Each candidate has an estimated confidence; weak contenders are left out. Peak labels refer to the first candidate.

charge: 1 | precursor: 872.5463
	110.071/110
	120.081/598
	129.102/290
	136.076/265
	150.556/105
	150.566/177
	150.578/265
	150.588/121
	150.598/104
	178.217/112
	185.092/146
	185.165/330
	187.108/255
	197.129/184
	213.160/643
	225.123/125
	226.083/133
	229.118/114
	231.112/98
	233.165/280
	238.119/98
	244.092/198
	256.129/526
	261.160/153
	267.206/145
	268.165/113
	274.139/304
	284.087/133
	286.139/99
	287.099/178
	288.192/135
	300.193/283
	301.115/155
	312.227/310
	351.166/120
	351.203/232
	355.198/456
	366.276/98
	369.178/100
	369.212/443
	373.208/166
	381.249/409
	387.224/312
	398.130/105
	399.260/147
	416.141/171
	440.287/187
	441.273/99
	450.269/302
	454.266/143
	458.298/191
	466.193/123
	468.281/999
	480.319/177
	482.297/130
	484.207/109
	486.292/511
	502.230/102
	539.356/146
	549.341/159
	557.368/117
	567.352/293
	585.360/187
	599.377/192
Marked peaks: a2+ = 185.165 | b2+ = 213.160 | int VSS-H2O = 256.129 | int VSS = 274.139 | y3+ = 288.192 | int LVS = 300.193 | b3+ = 312.227 | int VSSV = 373.208 | b4-H2O+ = 381.249 | int LVSS = 387.224 | b4+ = 399.260 | a5+ = 458.298 | b5-H2O+ = 468.281 | b5+ = 486.292 | a6+ = 557.368 | b6-H2O+ = 567.352 | b6+ = 585.360
ID: VLVSSVLGV
Estimated probability: 0.80
Other contenders: SSVLVVGIV (confidence 0.20)
Observed mass: 871.539 Da

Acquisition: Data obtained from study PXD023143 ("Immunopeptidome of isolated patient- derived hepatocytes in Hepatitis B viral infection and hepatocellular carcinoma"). Source organism: Homo sapiens. Experimental condition: extract: HLA-I bound peptides (immunoprecipitation). Protease treatment was omitted before the peptides were measured. Recorded with HCD fragmentation (instrument: Orbitrap Fusion Lumos).